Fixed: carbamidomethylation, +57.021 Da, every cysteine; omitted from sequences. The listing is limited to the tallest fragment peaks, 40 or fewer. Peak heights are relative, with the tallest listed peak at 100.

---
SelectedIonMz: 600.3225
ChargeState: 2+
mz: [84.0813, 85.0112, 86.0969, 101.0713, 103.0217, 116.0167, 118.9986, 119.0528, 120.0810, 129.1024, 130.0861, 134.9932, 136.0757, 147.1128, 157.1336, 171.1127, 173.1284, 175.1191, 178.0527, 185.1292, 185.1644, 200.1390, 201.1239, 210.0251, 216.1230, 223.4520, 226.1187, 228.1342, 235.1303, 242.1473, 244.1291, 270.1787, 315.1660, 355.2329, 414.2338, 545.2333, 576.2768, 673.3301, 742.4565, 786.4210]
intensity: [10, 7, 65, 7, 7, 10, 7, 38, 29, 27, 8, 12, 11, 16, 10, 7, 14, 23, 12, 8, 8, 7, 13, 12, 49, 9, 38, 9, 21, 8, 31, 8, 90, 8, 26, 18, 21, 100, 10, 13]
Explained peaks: 175.1191 is y(1), 786.4210 is y(8), 244.1291 is b(3), 414.2338 is b(5), 226.1187 is b(3)-H2O, 86.0969 is immonium L/I
Shortlist:
- TAAGIATPPSSAR, 55%
Observed mass: 1198.630 Da

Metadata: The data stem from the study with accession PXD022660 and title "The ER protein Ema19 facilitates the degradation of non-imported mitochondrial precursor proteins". The study covers Chlamydomonas reinhardtii and Saccharomyces cerevisiae. Sample details: material: cell lysate; medium: full medium with 2% glucose; extract: GFP-Trap co-immunoprecipitation, on-bead tryptic digest. Proteins were proteolysed with trypsin. The mass spectrometer was Q Exactive HF. These are deconvoluted peaks, so an ion of higher charge, the precursor included, can appear at its 1+ m/z.